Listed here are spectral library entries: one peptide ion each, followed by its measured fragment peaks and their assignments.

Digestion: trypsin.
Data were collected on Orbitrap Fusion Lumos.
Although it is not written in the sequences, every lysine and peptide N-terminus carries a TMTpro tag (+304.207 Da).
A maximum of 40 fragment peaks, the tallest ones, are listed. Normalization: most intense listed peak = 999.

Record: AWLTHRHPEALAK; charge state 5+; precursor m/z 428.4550
110.071 16 imm. H
149.045 23
167.055 79
208.953 13
225.043 20
226.817 158
226.833 34
298.140 18 int(PEA)
305.216 39 cleaved tag
341.018 117
342.997 20
359.028 999
376.253 16 b1
388.289 27
442.276 26
451.320 99 y1
468.932 40
478.264 97 b9+++
501.943 51 b10+++
522.359 22 y2
535.316 33 b6++
562.330 13 b2
564.354 11
601.516 10
603.844 55 b7++
703.401 12
716.892 21 b9++
745.379 12
752.408 16 b10++
752.912 21 b10++ M+1
817.261 11
1016.039 10
1096.428 10
1155.783 11
Certainty: firm

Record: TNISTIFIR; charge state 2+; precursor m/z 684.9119
175.118 119 y1
226.818 73
230.169 43
271.175 31 y2-NH3
305.214 33 cleaved tag
351.709 28
359.027 31
393.227 26
402.232 53
406.262 37 b1
418.244 39 y3-NH3
435.271 35 y3
458.775 23
520.305 71 b2
633.389 52 b3
662.900 39
675.905 52 prec-H2O++
702.408 25 b4-H2O
720.419 35 b4
736.432 50 y6
803.456 69 b5-H2O
821.467 128 b5
849.519 31 y7
916.539 28 b6-H2O
934.550 77 b6
963.559 71 y8
1064.605 50
1081.621 51 b7
1137.645 21
1139.652 82
1169.670 50
1191.659 33
1194.680 32
1195.683 57
1196.672 90
1207.678 296
1209.678 385
1211.689 307
1213.696 999
1241.689 56
Certainty: firm

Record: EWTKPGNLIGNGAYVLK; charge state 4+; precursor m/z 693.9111
136.075 173 imm. Y
226.821 811
262.151 71
265.500 54
269.124 59 int(PGN)
323.223 72
382.207 83 int(PGNL)
423.253 57
434.256 68 b1
439.199 161
451.319 704 y1
512.299 136
547.315 130
563.154 63
563.349 87
564.402 763 y2
577.345 999 b4++
620.347 68
626.022 179
637.261 108
663.470 228 y3
666.386 143
711.400 292 b7++
745.324 75
753.948 115
767.946 474 b8++
768.298 177
812.116 54
824.487 267 b9++
826.534 144 y4
853.001 144 b10++
931.356 100
938.530 177 b12++
960.055 93
974.050 207 b13++
1056.069 80
2282.125 56
2341.843 69
2413.355 60
2653.175 59
Certainty: firm

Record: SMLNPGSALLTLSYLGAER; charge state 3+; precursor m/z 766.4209
155.081 36 int(PG)
175.118 67 y1
224.102 223 int(PGS-H2O)
226.822 68
242.113 57 int(PGS)
267.144 27
295.139 146
313.150 53 int(PGSA)
375.197 35 y3
375.710 45
392.245 37 b1
424.237 54
432.219 153 y4
444.234 52
452.747 162
473.752 51
478.744 103
487.257 245
496.262 80 y9-H2O++
514.263 65
522.776 251
531.781 32
545.303 85 y5
588.324 36
636.370 231 b3
708.366 144 y6
722.418 44 a4
749.410 35
750.412 999 b4
795.397 340 y7
908.480 191 y8
973.510 35 b7-H2O
991.517 63 b7
1009.528 380 y9
1044.546 33 b8-H2O
1062.555 106 b8
1105.603 27
1122.612 240 y10
1175.640 31 b9
1235.696 63 y11
Certainty: firm

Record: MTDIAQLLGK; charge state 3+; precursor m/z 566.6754
197.128 17
199.180 27
200.103 96 int(AQ)
214.155 19
226.825 90
230.170 46
232.176 16
268.164 18
305.215 32 cleaved tag
311.216 16 y3++
313.186 18 int(IAQ)
317.662 26
326.667 18
360.207 15
369.211 71
383.210 141
418.728 161
436.254 79 b1
451.319 153 y1
507.337 44
508.340 891 y2
537.301 31 b2
539.299 27
620.421 18
621.424 428 y3
651.323 51
652.328 999 b3
734.506 89 y4
737.418 39 a4
745.427 15
764.408 24
765.412 575 b4
808.454 17 a5
835.446 21
836.449 454 b5
853.477 37
936.517 46 a6
963.502 19
964.507 334 b6
1077.591 16 b7
Certainty: firm

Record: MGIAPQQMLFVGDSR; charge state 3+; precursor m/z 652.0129
115.086 69
198.123 37 int(PQ-CO)
226.118 232 int(PQ)
226.825 101
243.145 90
257.124 21 int(QQ)
262.150 411 y2
305.213 31 cleaved tag
337.150 56
339.203 24 int(GIAP)
354.176 297 int(PQQ)
417.172 22 y4-NH3
434.199 118 y4
436.255 93 b1
451.319 77
485.216 37 int(PQQM)
492.275 22
493.276 266 b2
515.786 70
516.239 21 y5-NH3
521.290 37
522.357 40
533.267 138 y5
578.365 156 a3
581.313 35
606.360 494 b3
623.405 54
649.400 51 a4
676.397 53
677.397 999 b4
680.335 302 y6
793.419 251 y7
902.508 97 b6
924.458 226 y8
1030.568 27 b7
1035.492 69 y9-NH3
1052.517 164 y9
1163.551 40 y10-NH3
1180.577 26 y10
1277.627 29 y11
Certainty: firm